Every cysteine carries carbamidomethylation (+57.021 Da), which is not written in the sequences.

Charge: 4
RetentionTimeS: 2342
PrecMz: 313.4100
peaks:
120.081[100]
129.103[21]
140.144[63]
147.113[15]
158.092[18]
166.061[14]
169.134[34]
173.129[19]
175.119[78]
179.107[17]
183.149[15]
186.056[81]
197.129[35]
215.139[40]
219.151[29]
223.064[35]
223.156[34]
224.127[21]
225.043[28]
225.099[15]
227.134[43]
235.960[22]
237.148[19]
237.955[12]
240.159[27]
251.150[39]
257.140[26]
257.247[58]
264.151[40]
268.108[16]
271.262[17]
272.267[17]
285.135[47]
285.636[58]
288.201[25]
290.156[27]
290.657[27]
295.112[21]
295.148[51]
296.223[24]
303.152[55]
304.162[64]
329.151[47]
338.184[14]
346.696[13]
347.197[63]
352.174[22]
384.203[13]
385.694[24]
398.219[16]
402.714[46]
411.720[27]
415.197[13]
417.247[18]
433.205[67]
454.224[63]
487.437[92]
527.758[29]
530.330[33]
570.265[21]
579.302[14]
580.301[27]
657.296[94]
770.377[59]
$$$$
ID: PVFHLSHEER
Certainty: 90%
Alternative assignments: none close
Modifications: none; Calculated monoisotopic mass: 1249.6204 Da; Share of listed intensity explained: 41%; Bonds covered: 8 of 9; From protein: Solute carrier family 53 member 1 (XPR1, Q9UBH6); Location: 113-122; Protein's organism: Homo sapiens; Order not fixed by the main ion series: P1-V2
What each peak is: 175.119 -> y1, 304.162 -> y2, 433.205 -> y3, 570.265 -> y4, 285.636 -> y4^2+, 657.296 -> y5, 329.151 -> y5^2+, 770.377 -> y6, 385.694 -> y6^2+, 454.224 -> y7^2+, 303.152 -> y7^3+, 527.758 -> y8^2+, 352.174 -> y8^3+, 197.129 -> b2, 158.092 -> y1-NH3, 415.197 -> y3-H2O, 169.134 -> a2, 338.184 -> int. HLS, 384.203 -> int. VFH, 398.219 -> int. FHL, 120.081 -> Imm-F

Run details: Species of origin: Homo sapiens. Sample conditions: run type: fraction series; strain: HEK293; material: cells; dose: 250 µg peptide; fraction: 05. Digestion was done with trypsin. These are HCD spectra.